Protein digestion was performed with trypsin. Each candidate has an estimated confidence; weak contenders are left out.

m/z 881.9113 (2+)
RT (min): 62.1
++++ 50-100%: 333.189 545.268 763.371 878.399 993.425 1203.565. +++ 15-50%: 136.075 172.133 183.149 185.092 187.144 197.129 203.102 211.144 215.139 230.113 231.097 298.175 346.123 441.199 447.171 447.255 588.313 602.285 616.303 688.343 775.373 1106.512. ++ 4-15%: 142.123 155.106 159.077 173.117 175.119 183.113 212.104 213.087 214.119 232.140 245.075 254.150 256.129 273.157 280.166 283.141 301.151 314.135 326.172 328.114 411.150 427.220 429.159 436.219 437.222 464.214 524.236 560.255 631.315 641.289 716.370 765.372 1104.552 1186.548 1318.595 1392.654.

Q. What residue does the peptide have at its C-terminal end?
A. Arginine, i.e. R.

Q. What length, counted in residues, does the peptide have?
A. Its length is 16 residues.

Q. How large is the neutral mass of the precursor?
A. Subtract 1.00728 from the m/z and multiply the result by 2: 1761.808 Da.

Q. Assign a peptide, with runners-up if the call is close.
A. ITTEDPLN[+0.9840]DFAPDTGR
Reliability: 0.99

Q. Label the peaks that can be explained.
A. 159.08 -> int(TG); 175.12 -> y1; 183.15 -> int(PL-CO); 185.09 -> int(DP-CO); 187.14 -> a2; 197.13 -> b2-H2O; 203.10 -> int(TT); 211.14 -> int(PL); 213.09 -> int(DP); 215.14 -> b2; 231.10 -> int(TE); 232.14 -> y2; 245.08 -> int(ED); 298.18 -> b3-H2O; 314.14 -> int(PDT); 326.17 -> int(DPL); 328.11 -> int(TED-H2O); 333.19 -> y3; 346.12 -> int(TED); 427.22 -> b4-H2O; 441.20 -> int(DPLN[+0.9840]); 447.17 -> int(TTED); 545.27 -> y5; 560.26 -> b5; 602.29 -> y11++; 616.30 -> y6; 763.37 -> y7; 878.40 -> y8; 993.43 -> y9; 1106.51 -> y10; 1203.57 -> y11; 1318.60 -> y12

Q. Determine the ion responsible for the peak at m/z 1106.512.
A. That peak, m/z 1106.512, is y10: the last 10 residues (LNDFAPDTGR), charge 1+.

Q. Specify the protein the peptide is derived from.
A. Pyruvate carboxylase (PTSG_12562, F2UEH3, Salpingoeca rosetta), residues 331 to 346.

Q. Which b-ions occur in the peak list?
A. b2 and b5.

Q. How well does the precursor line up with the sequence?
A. The calculated m/z is 881.9101, so the error is +1.3 ppm.